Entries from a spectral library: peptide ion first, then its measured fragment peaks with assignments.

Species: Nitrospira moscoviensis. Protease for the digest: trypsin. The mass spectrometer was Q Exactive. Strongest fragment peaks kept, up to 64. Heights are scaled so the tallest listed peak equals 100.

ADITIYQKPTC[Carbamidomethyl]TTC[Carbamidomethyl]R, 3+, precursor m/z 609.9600
129.102 61
136.075 36 immonium Y
141.065 8
157.097 3
159.076 6 a2+
167.055 3
169.096 6
175.118 13 y1+
181.096 17
187.070 11 b2+
187.143 25 int. IT-CO
197.091 7
197.127 10 int. IT-H2O
201.123 6
215.138 21 int. IT
239.094 9
239.149 17
240.133 18
249.159 6
257.159 5 int. QK
275.101 7
276.169 13
277.148 3
285.008 5
292.128 28 int. YQ
299.060 8
300.153 7 b3+
305.181 3
311.134 10
312.154 6 int. DIT-H2O
330.164 4 int. DIT
355.068 32
378.199 3 int. TIY
383.190 19 b4-H2O+
396.224 3
398.239 6
401.201 9 b4+
403.196 3
405.210 3 int. IYQ
418.993 3
448.190 7 y7++
458.246 4 b8-H2O++
503.728 4 y8-NH3++
512.237 14 y8++
517.259 16
537.242 5 y4+
567.757 6 y9-NH3++
657.796 8 y10++
697.273 5 y5+
714.343 4 y11++
764.861 5 y12++
779.389 8
787.391 44 b7-H2O+
798.319 6 y6+
851.351 3
877.359 5 y7-H2O+
878.350 4 y7-NH3+
895.371 100 y7+
915.493 3 b8-H2O+
1006.524 5
1023.464 17 y8+
1025.457 3
1151.521 5 y9+
1314.584 4 y10+
Confidence: 99%

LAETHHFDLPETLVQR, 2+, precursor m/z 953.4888
152.358 10
161.937 9
175.118 19 y1+
178.132 13
185.127 12 b2+
239.114 9 int. TH
264.910 13
275.124 19 int. HH
277.164 14
331.456 11
373.137 10
515.333 12
524.281 32 a5+
526.911 10
534.267 23 b5-H2O+
537.219 13 int. HHFD
539.582 10
552.277 37 b5+
616.373 27 y5+
661.340 39 a6+
677.854 21 y11++
689.332 20 b6+
746.379 19 y12++
842.470 50 y7+
951.415 18 b8+
955.549 67 y8+
1070.576 48 y9+
1217.642 100 y10+
1354.696 63 y11+
1355.716 59
1356.703 17
1609.292 12
Confidence: 99%

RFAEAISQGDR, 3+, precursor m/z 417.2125
87.100 10
101.071 12 immonium Q
102.055 16 immonium E
105.066 15
112.087 13 immonium R-NH3
115.087 9
129.065 19
129.102 27
136.075 100
147.112 6
157.108 8 y1-H2O+
157.133 9
158.091 25 y1-NH3+
171.112 10
175.118 96 y1+
181.060 6
185.164 12
186.087 12
189.086 7
197.128 43
200.138 10
207.147 6
215.138 39
216.097 12
219.111 21
224.137 6
229.110 7 y4-H2O++
242.149 7
246.154 11
263.688 6
267.115 10
273.118 11 y2-NH3+
285.155 6
288.118 6
306.158 18
317.192 29
330.139 6 y3-NH3+
330.177 8
347.166 34 y3+
355.233 6
375.213 13 b3+
398.239 6
405.225 15
441.282 13
446.234 19
447.263 7
458.199 11 y4-NH3+
475.223 21 y4+
476.263 11 a4+
502.242 7
504.254 70 b4+
519.270 18
533.265 44
547.296 35 a5+
554.362 8
562.255 85 y5+
573.280 9
575.291 95 b5+
590.307 41
622.350 7
659.344 9
660.377 18 a6+
688.380 11 b6+
696.332 16
Confidence: 99%